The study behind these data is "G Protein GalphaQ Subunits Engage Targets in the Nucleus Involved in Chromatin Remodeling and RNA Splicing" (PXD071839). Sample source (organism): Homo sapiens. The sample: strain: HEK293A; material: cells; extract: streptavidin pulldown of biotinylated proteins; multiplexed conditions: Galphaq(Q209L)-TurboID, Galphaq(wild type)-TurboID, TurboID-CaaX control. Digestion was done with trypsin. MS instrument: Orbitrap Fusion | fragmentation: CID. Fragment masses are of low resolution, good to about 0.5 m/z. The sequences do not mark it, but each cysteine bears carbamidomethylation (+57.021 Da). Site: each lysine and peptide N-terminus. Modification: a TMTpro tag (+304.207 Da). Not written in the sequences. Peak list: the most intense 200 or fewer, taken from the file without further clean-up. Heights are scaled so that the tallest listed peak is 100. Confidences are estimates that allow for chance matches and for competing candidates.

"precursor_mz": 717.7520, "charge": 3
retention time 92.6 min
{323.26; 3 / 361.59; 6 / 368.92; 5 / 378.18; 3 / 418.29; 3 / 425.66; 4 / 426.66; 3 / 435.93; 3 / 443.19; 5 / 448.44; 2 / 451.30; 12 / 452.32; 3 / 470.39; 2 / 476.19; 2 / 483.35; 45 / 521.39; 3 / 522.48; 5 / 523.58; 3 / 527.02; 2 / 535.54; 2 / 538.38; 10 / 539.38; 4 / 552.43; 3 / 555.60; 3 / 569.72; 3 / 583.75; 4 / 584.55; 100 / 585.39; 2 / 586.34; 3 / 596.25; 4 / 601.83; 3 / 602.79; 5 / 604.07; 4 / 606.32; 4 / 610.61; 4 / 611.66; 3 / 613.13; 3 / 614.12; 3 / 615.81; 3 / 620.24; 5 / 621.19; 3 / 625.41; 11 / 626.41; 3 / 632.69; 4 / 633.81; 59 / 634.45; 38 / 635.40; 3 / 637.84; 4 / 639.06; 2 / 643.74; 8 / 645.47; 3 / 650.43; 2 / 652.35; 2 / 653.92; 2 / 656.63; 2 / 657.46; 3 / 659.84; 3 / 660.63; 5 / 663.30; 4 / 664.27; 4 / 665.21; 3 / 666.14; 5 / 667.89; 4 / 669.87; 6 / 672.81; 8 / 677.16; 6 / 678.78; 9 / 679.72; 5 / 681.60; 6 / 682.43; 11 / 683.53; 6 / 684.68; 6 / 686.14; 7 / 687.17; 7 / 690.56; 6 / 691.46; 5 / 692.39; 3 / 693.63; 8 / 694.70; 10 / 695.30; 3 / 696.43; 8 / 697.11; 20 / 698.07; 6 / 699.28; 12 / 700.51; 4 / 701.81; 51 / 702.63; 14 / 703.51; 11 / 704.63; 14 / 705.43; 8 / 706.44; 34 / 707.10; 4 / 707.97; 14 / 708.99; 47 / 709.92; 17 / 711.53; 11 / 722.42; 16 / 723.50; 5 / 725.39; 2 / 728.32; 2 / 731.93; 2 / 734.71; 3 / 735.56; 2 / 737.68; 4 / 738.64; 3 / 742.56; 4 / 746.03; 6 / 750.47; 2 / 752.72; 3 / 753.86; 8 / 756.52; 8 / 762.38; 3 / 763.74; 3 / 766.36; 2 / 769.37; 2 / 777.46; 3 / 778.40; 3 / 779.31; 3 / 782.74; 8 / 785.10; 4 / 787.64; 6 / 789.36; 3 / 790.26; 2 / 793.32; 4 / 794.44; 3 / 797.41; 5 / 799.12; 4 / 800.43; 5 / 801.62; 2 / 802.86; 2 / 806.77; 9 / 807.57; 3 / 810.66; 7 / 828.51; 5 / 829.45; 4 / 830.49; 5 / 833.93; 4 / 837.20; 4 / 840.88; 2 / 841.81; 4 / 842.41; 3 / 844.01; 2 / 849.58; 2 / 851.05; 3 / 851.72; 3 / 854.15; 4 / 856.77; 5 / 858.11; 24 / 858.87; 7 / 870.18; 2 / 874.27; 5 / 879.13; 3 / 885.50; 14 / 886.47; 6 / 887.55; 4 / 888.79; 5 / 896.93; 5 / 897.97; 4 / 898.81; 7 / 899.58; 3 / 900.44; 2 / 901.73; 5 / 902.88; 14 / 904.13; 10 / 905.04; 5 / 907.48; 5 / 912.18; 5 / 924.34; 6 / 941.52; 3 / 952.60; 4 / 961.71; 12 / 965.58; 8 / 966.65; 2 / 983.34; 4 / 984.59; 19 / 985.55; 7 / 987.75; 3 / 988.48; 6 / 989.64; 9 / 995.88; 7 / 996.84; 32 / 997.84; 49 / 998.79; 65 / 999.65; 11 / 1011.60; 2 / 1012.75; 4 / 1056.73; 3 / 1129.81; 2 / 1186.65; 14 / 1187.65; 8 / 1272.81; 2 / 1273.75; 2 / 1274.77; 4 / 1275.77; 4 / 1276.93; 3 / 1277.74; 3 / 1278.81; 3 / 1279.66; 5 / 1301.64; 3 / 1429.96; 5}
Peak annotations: y1 = 451.30; y1 isotope = 452.32; b3++ = 483.35; y2 = 538.38; y2 isotope = 539.38; b5++ = 584.55; y3 = 625.41; y3 isotope = 626.41; b6++ = 633.81; b7-H2O++ = 706.44; y10++ = 707.97; y4 = 722.42; y4 isotope = 723.50; y5 = 885.50; y5 isotope = 886.47; y6 = 984.59; y6 isotope = 985.55; y8 = 1186.65; y8 isotope = 1187.65; y9 = 1301.64
Best hit: KLDSDVYPSSK (prob. 99%)
Modifications: only the fixed ones | Calculated monoisotopic mass: 2150.2405 Da | Error: -2.9 ppm | Matched intensity: 26% | Cleavages seen: 9 of 10 | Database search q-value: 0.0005 | Source protein: Glutamine and serine-rich protein 1 (QSER1, Q2KHR3) | Taxon: Homo sapiens